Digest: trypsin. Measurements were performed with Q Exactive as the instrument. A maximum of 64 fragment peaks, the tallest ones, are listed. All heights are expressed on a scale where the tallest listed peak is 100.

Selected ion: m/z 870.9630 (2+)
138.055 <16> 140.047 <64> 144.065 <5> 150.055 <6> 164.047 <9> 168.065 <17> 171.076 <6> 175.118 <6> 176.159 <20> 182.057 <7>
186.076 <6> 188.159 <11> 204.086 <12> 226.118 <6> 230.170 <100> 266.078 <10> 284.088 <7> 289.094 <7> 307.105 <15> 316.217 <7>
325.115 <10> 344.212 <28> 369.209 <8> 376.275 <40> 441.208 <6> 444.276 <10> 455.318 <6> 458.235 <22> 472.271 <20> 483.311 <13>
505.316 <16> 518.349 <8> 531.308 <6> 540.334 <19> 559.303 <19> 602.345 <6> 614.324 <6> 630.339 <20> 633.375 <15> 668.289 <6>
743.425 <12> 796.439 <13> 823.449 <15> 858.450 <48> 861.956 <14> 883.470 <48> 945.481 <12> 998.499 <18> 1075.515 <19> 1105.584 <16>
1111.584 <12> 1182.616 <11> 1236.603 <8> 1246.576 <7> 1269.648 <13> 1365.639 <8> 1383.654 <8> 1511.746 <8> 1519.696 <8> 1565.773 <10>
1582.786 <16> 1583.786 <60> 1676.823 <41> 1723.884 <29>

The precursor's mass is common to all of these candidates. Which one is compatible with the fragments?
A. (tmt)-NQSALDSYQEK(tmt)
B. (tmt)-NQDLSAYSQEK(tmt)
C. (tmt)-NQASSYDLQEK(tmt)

Option: A; peptide: (tmt)-NQSALDSYQEK(tmt). Compare the matched b and y ions: 18 for A, 10 for B and 10 for C.

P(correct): 99%
Annotated peaks:
230.170 cleaved tag
883.470 y5
858.450 b6
376.275 y1
344.212 b1
472.271 b2
630.339 b4
559.303 b3
998.499 y6
505.316 y2
633.375 y3
861.956 precursor-18^2
796.439 y4
1269.648 y9
743.425 b5
945.481 b7
1111.584 y7
1182.616 y8
444.276 a2
1365.639 b10
1236.603 b9
316.217 a1
602.345 a4
531.308 a3